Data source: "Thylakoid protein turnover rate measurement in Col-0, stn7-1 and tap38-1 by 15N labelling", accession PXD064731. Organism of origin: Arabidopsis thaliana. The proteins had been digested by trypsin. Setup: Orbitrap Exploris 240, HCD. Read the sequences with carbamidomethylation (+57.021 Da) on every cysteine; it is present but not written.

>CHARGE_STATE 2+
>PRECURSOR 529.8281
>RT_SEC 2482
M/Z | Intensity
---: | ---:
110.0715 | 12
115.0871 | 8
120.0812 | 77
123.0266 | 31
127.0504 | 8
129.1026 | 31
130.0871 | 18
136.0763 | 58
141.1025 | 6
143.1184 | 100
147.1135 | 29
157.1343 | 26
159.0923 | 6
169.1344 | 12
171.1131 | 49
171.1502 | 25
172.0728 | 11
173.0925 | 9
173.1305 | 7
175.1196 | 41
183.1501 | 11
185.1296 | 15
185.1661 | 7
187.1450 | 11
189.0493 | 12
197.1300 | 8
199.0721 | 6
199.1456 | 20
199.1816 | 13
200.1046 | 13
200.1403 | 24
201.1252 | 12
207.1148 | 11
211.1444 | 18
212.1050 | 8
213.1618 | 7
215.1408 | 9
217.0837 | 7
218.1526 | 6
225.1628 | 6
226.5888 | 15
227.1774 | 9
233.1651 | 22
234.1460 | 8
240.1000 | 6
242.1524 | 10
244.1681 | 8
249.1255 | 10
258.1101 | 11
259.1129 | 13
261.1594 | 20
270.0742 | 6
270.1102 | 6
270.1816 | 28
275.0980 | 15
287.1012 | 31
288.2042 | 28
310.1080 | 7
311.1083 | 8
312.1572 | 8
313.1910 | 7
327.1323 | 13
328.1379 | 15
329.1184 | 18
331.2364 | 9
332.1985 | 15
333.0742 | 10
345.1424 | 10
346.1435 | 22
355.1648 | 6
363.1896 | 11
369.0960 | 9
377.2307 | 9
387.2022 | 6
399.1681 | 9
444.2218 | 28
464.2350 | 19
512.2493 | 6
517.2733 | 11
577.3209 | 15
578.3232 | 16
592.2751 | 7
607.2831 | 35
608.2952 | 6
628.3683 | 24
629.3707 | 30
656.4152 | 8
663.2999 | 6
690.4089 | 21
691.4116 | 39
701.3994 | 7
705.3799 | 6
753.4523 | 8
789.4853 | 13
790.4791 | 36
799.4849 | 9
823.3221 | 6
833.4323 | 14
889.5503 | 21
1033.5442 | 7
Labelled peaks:
147.1135,y1
363.1896,y3
464.2350,y4
577.3209,y5
690.4089,y6
789.4853,y7
171.1131,b2
270.1816,b3
129.1026,y1-H2O
130.0871,y1-NH3
143.1184,a2
Proposed peptide: GIVVLITSQ[Deamidated]K - firm, 98%
Formula: C48H87N11O15
Monoisotopic mass: 1057.6383 Da
Error: +3.1 ppm
Share of listed intensity explained: 21%
Protein match: UPF0603 protein At1g54780, chloroplastic (At1g54780, Q9ZVL6)
Neutral mass: 1057.642 Da